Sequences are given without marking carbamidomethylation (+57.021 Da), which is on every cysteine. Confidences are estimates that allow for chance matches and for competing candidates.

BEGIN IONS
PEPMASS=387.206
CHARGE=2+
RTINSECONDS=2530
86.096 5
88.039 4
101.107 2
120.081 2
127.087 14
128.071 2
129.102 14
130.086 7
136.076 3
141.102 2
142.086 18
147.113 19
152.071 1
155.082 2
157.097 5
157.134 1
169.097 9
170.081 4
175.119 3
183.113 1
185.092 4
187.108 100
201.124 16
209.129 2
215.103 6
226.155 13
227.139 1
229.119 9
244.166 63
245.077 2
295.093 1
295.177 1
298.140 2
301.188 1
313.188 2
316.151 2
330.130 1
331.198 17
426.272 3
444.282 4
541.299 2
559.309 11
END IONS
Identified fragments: 86.096 = imm. L/I, 88.039 = a1, 101.107 = imm. K, 129.102 = y1-H2O, 130.086 = y1-NH3, 147.113 = y1, 157.097 = SP-CO internal, 183.113 = LS-H2O internal, 185.092 = SP internal, 187.108 = a2, 201.124 = LS internal, 215.103 = b2, 226.155 = y2-H2O, 227.139 = y2-NH3, 229.119 = DL internal, 244.166 = y2, 298.140 = DLS-H2O internal, 313.188 = y3-H2O, 316.151 = DLS internal, 330.130 = b3, 331.198 = y3, 426.272 = y4-H2O, 444.282 = y4, 541.299 = y5-H2O, 559.309 = y5
Call: DVDLSPK (confident)
Elemental formula: C33H56N8O13
Calculated mass: 772.3967 Da
Bond coverage: 5 of 6
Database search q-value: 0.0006

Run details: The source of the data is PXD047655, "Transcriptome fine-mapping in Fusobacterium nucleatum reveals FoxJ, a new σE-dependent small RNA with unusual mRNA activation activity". Origin (species): Fusobacterium nucleatum subsp. nucleatum ATCC 23726. Conditions of this sample: strain: ATCC 23726; material: cells; genome: NZ_CP028109.1. The sample was digested using trypsin. The measurements used Orbitrap Fusion as the mass spectrometer and HCD for fragmentation.